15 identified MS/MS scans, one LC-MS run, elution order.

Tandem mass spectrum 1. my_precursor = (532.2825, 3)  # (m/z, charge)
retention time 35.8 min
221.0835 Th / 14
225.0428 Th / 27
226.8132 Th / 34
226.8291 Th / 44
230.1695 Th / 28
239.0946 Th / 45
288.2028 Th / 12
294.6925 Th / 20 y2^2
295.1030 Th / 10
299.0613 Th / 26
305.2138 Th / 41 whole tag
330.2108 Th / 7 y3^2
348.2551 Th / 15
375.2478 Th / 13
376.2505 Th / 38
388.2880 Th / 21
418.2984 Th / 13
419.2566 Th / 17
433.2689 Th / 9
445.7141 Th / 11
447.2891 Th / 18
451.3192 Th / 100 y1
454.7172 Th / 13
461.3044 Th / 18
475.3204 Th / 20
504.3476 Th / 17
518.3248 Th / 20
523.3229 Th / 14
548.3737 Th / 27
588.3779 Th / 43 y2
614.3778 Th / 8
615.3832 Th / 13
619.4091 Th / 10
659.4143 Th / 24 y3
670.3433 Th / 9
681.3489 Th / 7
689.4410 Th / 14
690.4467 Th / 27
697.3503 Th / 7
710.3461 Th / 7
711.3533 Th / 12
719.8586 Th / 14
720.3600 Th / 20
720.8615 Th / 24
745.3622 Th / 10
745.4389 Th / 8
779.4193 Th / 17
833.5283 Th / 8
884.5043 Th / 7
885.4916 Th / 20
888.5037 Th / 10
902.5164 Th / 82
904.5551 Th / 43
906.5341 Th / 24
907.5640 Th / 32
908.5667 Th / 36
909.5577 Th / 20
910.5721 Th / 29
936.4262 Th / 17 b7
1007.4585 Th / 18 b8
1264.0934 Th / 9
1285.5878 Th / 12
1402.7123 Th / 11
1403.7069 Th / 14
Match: [+42.0106]-M[+15.9949]DTRFVQAHK[+304.2071]
Confidence: 90%
Formula: C63[13C]7H112N18[15N]2O20S; Calculated monoisotopic mass: 1593.8258 Da; Matched intensity: 20%; Observed mass: 1593.826 Da

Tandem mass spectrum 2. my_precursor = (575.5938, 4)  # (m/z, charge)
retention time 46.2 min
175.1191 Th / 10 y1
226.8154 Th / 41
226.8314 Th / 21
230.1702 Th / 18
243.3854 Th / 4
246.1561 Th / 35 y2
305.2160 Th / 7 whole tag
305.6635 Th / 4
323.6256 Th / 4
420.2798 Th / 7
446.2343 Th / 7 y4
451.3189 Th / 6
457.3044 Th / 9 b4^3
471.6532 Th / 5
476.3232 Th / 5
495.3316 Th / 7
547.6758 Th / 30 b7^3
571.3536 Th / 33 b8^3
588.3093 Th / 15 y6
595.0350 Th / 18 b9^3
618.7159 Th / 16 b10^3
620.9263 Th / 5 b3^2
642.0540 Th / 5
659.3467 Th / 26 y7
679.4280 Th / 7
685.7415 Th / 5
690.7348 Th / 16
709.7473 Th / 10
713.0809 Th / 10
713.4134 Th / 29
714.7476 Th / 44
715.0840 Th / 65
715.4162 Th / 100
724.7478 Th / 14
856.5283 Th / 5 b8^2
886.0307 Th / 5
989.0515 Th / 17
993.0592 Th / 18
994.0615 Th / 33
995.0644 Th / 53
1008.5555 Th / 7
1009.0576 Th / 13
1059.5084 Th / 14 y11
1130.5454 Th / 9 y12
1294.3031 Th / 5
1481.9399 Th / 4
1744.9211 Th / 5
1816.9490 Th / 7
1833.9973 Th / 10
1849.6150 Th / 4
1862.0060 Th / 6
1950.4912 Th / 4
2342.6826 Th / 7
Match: [+304.2071]-K[+304.2071]K[+304.2071]AEAAEAAAAEAR
Confidence: 99%
Formula: C81[13C]21H174N22[15N]6O30; Calculated monoisotopic mass: 2298.3477 Da; Matched intensity: 27%; Observed mass: 2298.346 Da

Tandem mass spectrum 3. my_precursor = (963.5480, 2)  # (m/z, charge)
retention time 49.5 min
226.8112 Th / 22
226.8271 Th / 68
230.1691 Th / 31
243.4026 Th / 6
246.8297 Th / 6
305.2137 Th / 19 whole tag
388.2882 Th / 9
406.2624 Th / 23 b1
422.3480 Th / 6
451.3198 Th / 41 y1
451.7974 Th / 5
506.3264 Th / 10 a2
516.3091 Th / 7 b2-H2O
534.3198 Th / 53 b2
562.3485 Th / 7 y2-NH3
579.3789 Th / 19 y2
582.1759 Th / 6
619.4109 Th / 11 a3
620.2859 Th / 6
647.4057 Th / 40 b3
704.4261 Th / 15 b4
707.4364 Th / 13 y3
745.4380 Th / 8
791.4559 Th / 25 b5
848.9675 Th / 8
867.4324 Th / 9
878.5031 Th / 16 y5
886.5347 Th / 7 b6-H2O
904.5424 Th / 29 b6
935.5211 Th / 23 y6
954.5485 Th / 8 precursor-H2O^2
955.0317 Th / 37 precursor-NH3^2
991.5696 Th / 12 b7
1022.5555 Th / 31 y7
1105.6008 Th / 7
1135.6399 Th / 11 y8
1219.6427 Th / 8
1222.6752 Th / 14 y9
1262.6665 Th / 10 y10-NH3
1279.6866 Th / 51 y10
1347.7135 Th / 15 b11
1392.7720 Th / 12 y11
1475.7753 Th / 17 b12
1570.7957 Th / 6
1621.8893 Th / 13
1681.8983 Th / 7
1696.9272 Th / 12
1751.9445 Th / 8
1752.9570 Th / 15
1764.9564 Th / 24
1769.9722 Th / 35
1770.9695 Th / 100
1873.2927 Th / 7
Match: [+304.2071]-TQIGSLSGGNQQK[+304.2071]
Confidence: 99%
Formula: C69[13C]14H142N20[15N]4O27; Calculated monoisotopic mass: 1925.0827 Da; Matched intensity: 57%; Observed mass: 1925.081 Da

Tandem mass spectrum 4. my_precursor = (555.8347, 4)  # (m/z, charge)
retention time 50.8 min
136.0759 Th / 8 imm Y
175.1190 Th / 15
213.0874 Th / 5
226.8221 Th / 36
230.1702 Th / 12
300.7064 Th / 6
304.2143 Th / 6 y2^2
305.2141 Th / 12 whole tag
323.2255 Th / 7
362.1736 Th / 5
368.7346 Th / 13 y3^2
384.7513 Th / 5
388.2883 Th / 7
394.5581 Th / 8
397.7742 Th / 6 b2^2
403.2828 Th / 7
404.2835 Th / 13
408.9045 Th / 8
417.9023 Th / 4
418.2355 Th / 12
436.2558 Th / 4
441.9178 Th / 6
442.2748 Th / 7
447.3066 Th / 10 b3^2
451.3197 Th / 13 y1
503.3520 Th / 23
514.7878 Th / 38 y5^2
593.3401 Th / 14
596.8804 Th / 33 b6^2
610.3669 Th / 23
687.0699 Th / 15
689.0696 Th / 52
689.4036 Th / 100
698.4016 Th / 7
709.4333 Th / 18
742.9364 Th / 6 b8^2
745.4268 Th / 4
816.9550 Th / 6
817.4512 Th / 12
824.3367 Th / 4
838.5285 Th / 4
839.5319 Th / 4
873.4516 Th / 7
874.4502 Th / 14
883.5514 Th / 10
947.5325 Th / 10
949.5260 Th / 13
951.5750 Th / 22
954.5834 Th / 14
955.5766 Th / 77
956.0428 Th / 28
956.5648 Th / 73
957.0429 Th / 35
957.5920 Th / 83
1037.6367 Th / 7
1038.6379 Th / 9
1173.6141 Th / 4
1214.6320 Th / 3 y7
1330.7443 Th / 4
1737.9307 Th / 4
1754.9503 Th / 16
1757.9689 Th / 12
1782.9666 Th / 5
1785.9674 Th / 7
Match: [+304.2071]-GK[+304.2071]VIADYEERK[+304.2071]
Confidence: 90%
Formula: C81[13C]21H169N19[15N]6O28; Calculated monoisotopic mass: 2219.3096 Da; Matched intensity: 14%; Observed mass: 2219.310 Da

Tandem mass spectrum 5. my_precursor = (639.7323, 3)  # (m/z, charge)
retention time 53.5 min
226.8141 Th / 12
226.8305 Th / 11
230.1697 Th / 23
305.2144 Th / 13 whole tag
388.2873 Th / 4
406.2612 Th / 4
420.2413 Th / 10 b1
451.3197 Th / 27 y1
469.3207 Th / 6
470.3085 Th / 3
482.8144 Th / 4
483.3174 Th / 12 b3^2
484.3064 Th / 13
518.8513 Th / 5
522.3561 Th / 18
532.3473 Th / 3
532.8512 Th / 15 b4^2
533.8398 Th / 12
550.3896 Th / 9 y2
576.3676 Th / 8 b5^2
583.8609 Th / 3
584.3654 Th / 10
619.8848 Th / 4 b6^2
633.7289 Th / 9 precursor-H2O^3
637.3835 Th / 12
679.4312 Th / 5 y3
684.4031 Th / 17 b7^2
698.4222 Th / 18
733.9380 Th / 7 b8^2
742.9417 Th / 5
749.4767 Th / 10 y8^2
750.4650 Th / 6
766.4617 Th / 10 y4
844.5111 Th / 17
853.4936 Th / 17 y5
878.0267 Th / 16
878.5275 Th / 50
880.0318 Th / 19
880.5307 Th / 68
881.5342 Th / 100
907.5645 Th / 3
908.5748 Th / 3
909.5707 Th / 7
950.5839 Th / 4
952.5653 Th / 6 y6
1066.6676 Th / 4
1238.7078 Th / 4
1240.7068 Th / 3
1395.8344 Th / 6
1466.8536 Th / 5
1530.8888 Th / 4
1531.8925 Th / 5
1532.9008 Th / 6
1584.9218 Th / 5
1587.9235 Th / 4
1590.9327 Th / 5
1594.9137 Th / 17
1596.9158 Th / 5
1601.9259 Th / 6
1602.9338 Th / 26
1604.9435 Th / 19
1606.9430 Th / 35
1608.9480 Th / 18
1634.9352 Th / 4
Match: [+304.2071]-DK[+304.2071]LVSSEVK[+304.2071]
Confidence: 99%
Formula: C67[13C]21H152N14[15N]6O25; Calculated monoisotopic mass: 1916.1764 Da; Matched intensity: 22%; Observed mass: 1916.175 Da
Another precursor seems to contribute: [+304.2071]-TK[+304.2071]EVTLDAK[+304.2071] (3+, m/z 639.73): y2 at 522.36, y3 at 637.38, y4 at 750.47, y6 at 950.58, b4 at 1066.67, b7 at 1395.83

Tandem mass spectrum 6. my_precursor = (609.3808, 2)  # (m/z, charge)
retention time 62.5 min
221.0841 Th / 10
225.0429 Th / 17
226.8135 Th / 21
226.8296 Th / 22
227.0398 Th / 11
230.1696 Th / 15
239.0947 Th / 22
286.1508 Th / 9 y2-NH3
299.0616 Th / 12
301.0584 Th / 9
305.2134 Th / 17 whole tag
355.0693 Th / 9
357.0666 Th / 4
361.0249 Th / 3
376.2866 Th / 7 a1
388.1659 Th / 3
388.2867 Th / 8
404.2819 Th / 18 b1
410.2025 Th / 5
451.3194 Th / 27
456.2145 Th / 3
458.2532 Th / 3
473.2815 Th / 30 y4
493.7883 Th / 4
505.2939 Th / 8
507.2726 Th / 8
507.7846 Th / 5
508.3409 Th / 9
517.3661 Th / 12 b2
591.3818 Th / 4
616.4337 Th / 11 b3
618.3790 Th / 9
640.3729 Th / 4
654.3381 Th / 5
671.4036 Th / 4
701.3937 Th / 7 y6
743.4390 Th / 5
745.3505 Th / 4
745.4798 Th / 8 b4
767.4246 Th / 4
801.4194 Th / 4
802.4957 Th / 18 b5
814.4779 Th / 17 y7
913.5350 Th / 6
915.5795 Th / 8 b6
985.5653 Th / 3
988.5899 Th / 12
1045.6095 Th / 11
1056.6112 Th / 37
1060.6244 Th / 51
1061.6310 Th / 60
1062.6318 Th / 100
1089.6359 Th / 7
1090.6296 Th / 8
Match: [+304.2071]-VLVEGLQR
Confidence: 99%
Formula: C48[13C]7H97N13[15N]2O15; Calculated monoisotopic mass: 1216.7464 Da; Matched intensity: 22%; Observed mass: 1216.747 Da

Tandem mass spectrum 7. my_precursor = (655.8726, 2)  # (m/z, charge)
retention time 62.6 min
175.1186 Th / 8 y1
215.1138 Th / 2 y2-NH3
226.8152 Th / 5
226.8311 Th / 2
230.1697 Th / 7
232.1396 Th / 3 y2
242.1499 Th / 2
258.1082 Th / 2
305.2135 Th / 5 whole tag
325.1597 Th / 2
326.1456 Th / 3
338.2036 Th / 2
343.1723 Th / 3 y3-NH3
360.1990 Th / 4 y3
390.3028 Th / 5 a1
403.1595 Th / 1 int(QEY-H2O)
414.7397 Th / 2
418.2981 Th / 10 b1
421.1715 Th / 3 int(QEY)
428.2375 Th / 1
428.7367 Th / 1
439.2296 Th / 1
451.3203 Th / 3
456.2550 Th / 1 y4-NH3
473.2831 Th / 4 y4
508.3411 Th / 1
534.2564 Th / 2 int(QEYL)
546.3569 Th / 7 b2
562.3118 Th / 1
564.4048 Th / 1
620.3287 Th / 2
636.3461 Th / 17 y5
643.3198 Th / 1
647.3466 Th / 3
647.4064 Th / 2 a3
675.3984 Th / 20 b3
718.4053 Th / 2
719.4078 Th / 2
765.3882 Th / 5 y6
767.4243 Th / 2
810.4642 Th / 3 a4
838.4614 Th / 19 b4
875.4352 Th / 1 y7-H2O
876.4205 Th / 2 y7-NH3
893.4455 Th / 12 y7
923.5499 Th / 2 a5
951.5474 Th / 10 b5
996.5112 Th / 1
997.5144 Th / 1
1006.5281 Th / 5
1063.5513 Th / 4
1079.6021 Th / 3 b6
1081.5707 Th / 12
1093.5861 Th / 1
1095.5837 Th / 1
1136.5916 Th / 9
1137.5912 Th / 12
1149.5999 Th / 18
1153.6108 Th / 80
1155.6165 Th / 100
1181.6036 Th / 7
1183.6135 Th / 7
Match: [+304.2071]-LQEYLQGR
Confidence: 99%
Formula: C52[13C]7H96N14[15N]2O17; Calculated monoisotopic mass: 1309.7315 Da; Matched intensity: 34%; Observed mass: 1309.731 Da

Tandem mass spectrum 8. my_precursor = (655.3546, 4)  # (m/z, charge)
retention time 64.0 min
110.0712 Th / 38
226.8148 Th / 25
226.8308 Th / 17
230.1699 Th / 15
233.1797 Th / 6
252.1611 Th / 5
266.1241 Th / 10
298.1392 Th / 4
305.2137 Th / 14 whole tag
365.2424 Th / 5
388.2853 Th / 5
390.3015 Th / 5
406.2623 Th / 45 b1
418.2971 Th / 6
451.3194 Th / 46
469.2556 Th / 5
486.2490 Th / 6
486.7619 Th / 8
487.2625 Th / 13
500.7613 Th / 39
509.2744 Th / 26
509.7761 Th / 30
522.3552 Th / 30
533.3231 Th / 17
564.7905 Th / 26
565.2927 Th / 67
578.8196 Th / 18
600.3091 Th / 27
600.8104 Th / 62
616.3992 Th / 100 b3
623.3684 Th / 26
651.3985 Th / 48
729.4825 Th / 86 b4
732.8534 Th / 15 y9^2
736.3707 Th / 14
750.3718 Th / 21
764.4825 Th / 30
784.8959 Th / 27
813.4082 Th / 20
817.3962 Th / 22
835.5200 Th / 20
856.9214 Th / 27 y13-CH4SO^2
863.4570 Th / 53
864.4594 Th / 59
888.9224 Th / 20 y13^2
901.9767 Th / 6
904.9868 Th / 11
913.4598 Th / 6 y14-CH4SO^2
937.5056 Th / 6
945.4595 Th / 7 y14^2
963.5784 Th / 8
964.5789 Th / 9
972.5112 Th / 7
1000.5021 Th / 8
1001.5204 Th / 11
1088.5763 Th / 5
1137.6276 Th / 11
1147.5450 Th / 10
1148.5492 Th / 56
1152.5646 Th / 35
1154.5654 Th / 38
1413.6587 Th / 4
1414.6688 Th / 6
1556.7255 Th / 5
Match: [+304.2071]-TPLIISGPAEDSSEM[+15.9949]YK[+304.2071]R
Confidence: 90%
Formula: C102[13C]14H190N24[15N]4O37S; Calculated monoisotopic mass: 2617.3918 Da; Matched intensity: 22%; Observed mass: 2617.389 Da
Another precursor seems to contribute: [+304.2071]-WSDGLHQAIEAK[+304.2071] (3+, m/z 655.03): y1 at 451.32, y2 at 522.36, y3 at 651.40, b4 at 750.37, y4 at 764.48, y5 at 835.52, b5 at 863.46, y6 at 963.58

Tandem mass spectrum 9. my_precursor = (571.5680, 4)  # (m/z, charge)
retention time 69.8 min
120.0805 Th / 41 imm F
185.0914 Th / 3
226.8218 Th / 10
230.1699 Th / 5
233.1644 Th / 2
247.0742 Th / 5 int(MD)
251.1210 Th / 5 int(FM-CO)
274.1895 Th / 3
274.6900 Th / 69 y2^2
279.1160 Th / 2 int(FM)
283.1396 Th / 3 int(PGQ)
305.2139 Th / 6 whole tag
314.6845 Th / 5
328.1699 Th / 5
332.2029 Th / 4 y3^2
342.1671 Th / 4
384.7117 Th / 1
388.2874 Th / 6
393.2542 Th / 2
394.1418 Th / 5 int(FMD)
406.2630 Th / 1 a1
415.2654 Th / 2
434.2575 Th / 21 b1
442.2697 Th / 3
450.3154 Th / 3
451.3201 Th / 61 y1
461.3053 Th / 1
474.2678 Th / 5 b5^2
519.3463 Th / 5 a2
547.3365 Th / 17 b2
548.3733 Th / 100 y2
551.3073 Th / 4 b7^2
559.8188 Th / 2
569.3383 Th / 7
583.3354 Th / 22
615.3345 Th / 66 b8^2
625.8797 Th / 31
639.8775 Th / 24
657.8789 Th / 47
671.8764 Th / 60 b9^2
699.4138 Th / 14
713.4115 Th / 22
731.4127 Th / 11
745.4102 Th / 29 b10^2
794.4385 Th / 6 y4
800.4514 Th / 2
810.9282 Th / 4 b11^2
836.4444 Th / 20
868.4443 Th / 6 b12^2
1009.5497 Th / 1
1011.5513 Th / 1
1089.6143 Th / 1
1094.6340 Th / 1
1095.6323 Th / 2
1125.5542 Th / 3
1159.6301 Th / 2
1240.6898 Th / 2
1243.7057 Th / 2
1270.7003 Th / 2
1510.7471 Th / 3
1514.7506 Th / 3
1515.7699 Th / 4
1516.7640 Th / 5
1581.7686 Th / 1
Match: [+304.2071]-EIPM[+15.9949]RPGQLFMDPK[+304.2071]
Confidence: 99%
Formula: C90[13C]14H169N21[15N]4O27S2; Calculated monoisotopic mass: 2282.2412 Da; Matched intensity: 64%; Observed mass: 2282.243 Da

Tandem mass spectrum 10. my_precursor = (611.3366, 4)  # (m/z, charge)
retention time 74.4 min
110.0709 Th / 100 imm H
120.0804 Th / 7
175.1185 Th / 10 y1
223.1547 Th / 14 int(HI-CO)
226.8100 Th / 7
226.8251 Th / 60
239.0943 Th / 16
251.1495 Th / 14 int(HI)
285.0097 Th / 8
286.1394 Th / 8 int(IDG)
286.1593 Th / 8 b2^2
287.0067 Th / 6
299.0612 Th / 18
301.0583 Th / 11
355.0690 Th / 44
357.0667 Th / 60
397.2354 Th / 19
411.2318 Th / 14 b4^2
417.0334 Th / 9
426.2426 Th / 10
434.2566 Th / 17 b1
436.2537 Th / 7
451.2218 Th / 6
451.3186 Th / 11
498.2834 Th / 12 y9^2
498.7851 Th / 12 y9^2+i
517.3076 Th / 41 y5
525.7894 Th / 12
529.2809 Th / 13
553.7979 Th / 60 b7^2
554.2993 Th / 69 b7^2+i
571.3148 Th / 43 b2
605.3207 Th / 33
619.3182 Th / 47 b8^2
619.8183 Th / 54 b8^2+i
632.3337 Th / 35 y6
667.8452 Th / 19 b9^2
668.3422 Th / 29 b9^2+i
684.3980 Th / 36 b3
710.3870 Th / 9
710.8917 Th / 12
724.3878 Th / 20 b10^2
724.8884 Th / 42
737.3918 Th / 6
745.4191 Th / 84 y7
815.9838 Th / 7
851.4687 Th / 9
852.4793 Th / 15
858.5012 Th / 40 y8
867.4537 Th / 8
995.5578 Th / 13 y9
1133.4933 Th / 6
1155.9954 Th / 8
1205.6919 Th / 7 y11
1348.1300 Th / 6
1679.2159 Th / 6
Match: [+304.2071]-EHIHIDGMPLHIIDTAGLR
Confidence: 99%
Formula: C102[13C]7H177N29[15N]2O30S; Calculated monoisotopic mass: 2441.3174 Da; Matched intensity: 62%; Observed mass: 2441.317 Da

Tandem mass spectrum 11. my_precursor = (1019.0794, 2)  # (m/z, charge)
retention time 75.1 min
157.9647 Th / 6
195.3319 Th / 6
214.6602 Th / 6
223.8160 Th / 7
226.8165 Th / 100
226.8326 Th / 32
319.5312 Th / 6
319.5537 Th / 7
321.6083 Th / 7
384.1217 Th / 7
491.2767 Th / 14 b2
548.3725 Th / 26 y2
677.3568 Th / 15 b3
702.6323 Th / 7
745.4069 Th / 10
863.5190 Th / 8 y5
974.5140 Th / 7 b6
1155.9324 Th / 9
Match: [+304.2071]-ADWPTVTVVSEPK[+304.2071]
Confidence: 90%
Formula: C81[13C]14H151N17[15N]4O27; Calculated monoisotopic mass: 2036.1439 Da; Matched intensity: 25%; Observed mass: 2036.144 Da

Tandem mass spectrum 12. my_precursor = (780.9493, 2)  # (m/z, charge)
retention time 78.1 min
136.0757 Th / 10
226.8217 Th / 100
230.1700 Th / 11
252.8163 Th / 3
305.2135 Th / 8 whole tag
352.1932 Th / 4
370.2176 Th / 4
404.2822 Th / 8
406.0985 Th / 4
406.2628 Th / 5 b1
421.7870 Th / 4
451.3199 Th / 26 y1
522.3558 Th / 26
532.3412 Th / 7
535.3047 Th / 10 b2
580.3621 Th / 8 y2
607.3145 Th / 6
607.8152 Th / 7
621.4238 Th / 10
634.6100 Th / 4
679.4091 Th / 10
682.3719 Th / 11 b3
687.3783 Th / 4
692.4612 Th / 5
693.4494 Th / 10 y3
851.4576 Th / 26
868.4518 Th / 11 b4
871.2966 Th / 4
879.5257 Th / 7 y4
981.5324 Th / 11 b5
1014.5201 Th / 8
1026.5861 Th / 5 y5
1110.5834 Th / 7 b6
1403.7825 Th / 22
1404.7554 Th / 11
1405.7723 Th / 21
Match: [+304.2071]-TEFWLEK[+304.2071]
Confidence: 99%
Formula: C62[13C]14H115N11[15N]4O19; Calculated monoisotopic mass: 1559.8845 Da; Matched intensity: 27%; Observed mass: 1559.884 Da

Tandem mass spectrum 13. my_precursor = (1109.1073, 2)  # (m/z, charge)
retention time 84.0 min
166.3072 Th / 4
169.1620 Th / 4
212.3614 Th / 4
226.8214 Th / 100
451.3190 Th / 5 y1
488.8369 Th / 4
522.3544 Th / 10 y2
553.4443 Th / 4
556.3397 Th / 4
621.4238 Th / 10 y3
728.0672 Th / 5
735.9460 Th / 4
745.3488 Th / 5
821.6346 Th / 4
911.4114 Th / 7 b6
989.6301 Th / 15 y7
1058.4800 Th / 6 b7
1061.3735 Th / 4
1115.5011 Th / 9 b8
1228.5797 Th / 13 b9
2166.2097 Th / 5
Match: [+304.2071]-DGTMSDFGIPASIVAK[+304.2071]
Confidence: 90%
Formula: C86[13C]14H163N19[15N]4O30S; Calculated monoisotopic mass: 2216.2008 Da; Matched intensity: 33%; Observed mass: 2216.200 Da

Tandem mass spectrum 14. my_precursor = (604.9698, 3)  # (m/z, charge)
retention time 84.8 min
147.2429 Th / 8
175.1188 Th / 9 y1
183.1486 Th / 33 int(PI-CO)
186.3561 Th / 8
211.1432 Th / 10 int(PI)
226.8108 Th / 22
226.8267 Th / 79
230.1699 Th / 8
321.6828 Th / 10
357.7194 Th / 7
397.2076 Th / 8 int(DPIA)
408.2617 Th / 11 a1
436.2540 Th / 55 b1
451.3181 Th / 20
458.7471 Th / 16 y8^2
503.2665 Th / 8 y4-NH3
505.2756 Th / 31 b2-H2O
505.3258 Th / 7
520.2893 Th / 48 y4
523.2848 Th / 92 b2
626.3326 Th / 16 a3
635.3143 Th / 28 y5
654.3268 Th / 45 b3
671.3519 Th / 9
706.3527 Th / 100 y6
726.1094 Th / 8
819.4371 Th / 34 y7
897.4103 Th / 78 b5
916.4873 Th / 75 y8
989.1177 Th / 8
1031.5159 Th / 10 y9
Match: [+304.2071]-MSMQDPIADMLTR
Confidence: 99%
Formula: C69[13C]7H130N18[15N]2O24S3; Calculated monoisotopic mass: 1811.8905 Da; Matched intensity: 78%; Observed mass: 1811.888 Da

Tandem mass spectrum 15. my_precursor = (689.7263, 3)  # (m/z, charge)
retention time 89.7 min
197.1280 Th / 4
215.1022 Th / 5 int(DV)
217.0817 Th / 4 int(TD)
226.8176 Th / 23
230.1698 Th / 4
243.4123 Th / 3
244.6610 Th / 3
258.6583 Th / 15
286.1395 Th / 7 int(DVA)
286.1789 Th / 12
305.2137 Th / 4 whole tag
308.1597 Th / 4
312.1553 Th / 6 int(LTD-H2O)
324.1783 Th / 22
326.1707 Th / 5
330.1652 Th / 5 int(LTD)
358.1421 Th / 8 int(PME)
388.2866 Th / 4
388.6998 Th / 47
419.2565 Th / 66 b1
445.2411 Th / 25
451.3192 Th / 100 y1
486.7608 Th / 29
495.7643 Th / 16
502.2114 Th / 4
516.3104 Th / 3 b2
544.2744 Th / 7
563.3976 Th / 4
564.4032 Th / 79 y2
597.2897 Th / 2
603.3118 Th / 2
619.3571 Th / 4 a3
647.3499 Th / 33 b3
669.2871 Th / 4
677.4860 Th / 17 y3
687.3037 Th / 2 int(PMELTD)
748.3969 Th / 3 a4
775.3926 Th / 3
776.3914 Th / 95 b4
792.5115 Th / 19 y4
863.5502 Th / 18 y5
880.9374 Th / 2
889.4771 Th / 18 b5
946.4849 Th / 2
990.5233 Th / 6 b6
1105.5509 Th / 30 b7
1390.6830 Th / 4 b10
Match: [+304.2071]-NPMELTDVADLLK[+304.2071]
Confidence: 99%
Formula: C79[13C]14H157N17[15N]4O28S; Calculated monoisotopic mass: 2066.1579 Da; Matched intensity: 68%; Observed mass: 2066.157 Da

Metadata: Digestion of the proteins employed trypsin. Measurements were performed with Orbitrap Fusion Lumos as the instrument.